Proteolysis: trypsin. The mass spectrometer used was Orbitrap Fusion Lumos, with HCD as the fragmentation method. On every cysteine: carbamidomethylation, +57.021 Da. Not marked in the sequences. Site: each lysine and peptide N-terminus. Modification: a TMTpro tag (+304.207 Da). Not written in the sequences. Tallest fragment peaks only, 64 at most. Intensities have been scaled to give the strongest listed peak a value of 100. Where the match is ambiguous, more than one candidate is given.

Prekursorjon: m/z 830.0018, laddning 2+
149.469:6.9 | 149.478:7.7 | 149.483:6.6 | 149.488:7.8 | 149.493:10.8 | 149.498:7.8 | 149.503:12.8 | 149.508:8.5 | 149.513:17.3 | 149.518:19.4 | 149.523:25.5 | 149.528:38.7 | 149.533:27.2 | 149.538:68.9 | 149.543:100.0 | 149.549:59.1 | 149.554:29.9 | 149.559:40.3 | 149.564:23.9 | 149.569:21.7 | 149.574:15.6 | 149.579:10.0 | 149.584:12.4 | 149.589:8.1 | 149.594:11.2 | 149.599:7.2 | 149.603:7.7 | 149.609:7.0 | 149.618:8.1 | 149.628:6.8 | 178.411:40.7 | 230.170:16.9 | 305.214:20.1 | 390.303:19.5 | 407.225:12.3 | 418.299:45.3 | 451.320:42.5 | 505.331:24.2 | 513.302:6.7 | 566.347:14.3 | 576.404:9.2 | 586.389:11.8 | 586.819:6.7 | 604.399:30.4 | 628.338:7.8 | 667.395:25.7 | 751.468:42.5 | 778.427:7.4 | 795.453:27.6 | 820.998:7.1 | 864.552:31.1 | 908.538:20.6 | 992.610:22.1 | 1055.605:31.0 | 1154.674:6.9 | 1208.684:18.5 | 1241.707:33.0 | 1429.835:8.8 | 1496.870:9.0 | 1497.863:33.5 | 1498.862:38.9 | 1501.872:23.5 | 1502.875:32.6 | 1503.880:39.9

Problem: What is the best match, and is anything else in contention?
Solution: ISVFIQTDK
Estimated confidence: almost certain, 99%

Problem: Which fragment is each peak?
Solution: 305.21 -> intact tag | 390.30 -> a1 | 418.30 -> b1 | 451.32 -> y1 | 505.33 -> b2 | 566.35 -> y2 | 576.40 -> a3 | 586.39 -> b3-H2O | 604.40 -> b3 | 667.40 -> y3 | 751.47 -> b4 | 778.43 -> y4-NH3 | 795.45 -> y4 | 821.00 -> precursor-H2O 2+ | 864.55 -> b5 | 908.54 -> y5 | 992.61 -> b6 | 1055.61 -> y6 | 1154.67 -> y7 | 1208.68 -> b8 | 1241.71 -> y8